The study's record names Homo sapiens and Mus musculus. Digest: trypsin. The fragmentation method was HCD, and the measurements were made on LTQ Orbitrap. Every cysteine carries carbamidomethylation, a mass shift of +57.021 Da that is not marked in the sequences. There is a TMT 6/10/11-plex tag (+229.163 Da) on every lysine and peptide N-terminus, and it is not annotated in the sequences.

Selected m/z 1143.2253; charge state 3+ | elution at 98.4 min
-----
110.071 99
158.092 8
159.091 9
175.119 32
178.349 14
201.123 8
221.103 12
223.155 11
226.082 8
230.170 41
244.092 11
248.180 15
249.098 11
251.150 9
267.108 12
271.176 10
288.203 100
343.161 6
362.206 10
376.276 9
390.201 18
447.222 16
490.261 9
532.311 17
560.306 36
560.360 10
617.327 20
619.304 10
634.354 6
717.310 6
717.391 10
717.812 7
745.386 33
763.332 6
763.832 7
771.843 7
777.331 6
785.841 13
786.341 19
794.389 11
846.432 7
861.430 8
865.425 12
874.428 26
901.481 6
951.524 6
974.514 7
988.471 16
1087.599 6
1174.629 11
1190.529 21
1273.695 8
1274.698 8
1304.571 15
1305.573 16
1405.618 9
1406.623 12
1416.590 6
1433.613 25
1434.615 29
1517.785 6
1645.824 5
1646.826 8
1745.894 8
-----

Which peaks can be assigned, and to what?
y1 (175.119) | y2 (288.203) | y4 (490.261) | y5 (619.304) | y7 (861.430) | y8 (974.514) | y9 (1087.599) | y10 (1174.629) | y11 (1273.695) | y14 (1645.824) | b1 (390.201) | b2 (447.222) | b3 (560.306) | b4 (617.327) | b5 (745.386) | b6 (874.428) | b7 (988.471) | b9 (1190.529) | b10 (1304.571) | b11 (1433.613) | b12(2+) (785.841) | y1-NH3 (158.092) | y2-NH3 (271.176) | b11-NH3 (1416.590) | b12-NH3(2+) (777.331) | a1 (362.206) | a3 (532.311) | a5 (717.391) | a6 (846.432) | a11 (1405.618) | int(SL) (201.123) | int(HL-CO) (223.155) | int(EN-H2O) (226.082) | int(EN) (244.092) | int(EH-H2O) (249.098) | int(HL) (251.150) | int(EH) (267.108) | int(VEN) (343.161) | H immonium (110.071) | whole tag (230.170) | b12(2+)+i (786.341) | y11+i (1274.698) | b10+i (1305.573) | a11+i (1406.623) | b11+i (1434.615) | y14+i (1646.826)

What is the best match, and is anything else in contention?
1. CGLGQENSDNEHLVENEVSLLLEESDLR (90%)

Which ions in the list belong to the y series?
y1, y2, y4, y5, y7, y8, y9, y10, y11 and y14.

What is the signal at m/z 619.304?
The ion y5 gives the peak at m/z 619.304; it corresponds to the last 5 residues (ESDLR), charge 1+.

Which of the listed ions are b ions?
b1, b2, b3, b4, b5, b6, b7, b9, b10, b11 and b12.

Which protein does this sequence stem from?
Transcriptional regulator ATRX (ATRX, P46100, Homo sapiens), residues 627 to 654.